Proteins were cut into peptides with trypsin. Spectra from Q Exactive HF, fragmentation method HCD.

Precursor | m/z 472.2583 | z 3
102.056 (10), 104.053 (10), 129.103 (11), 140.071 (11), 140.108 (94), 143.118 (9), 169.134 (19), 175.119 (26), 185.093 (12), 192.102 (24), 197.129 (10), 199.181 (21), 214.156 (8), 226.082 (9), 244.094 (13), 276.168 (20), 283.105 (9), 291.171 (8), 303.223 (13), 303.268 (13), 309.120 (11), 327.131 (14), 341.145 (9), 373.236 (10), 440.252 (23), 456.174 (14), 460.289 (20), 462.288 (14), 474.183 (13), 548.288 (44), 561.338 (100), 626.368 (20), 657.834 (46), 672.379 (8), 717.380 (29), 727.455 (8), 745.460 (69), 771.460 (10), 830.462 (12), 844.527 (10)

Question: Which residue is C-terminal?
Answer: Residue: arginine (R).

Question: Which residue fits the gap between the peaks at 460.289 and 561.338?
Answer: For a gap of 101.049, the match is threonine (T), with residue mass 101.048.

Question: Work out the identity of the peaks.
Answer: 175.119: y1 +R, 276.168: y2 +T, 460.289: y3 +K[+56.0262], 561.338: y4 +T, 745.460: y5 +K[+56.0262], 373.236: y5^2+, 844.527: y6 +V, 474.183: b4, 727.455: y5-H2O, 462.288: y7-H2O^2+, 327.131: b3-H2O, 456.174: b4-H2O, 102.056: a1, 341.145: NEP internal

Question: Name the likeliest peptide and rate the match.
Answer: {"ETNEPVK[+56.0262]TK[+56.0262]TR": "probable, 90%"}

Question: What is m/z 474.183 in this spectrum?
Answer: It is b4 at m/z 474.183: the first 4 residues (ETNE), charge 1+.

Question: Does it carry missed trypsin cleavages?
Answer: The peptide contains none.

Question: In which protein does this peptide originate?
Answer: X-ray repair cross-complementing protein 6 (XRCC6, P12956), residues 291 to 301.